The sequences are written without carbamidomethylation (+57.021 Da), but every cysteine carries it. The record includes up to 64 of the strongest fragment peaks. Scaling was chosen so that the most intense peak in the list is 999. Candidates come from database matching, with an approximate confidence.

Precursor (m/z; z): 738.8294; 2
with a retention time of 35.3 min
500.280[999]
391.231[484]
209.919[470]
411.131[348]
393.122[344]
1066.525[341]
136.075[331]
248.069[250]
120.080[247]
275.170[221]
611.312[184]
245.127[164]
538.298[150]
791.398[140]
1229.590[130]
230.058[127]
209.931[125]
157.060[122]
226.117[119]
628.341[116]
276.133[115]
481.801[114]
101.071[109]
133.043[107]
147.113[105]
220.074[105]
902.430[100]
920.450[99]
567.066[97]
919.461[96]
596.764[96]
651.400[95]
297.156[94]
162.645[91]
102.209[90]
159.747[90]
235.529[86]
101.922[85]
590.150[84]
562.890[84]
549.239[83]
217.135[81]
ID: CSYFQYQPQAGK (secure, 99%)
Modified residues: only the fixed ones | Elemental formula: C66H93N17O20S | Theoretical neutral mass: 1475.6503 Da | Precursor error: -4.1 ppm | Intensity explained: 63% | Bonds covered: 8 of 11 | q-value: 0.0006 | Protein match: UPF0577 protein KIAA1324-like (LOC116295656, A0A6P8HVN7) | Location: 281-292
Annotated peaks: {"Q immonium": 101.071, "F immonium": 120.080, "a1": 133.043, "Y immonium": 136.075, "y1": 147.113, "a2": 220.074, "internal QP": 226.117, "b2-H2O": 230.058, "b2": 248.069, "y3": 275.170, "internal FQ": 276.133, "internal PQA": 297.156, "b3-H2O": 393.122, "b3": 411.131, "y5": 500.280, "y6-NH3": 611.312, "y6": 628.341, "y7": 791.398, "y8-NH3": 902.430, "y8": 919.461, "y9": 1066.525, "y10": 1229.590}

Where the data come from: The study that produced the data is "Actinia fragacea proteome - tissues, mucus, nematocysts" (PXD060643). Taxonomy: Actinia fragacea. Enzymatic digestion was performed using trypsin. The mass spectrometer was Q Exactive HF.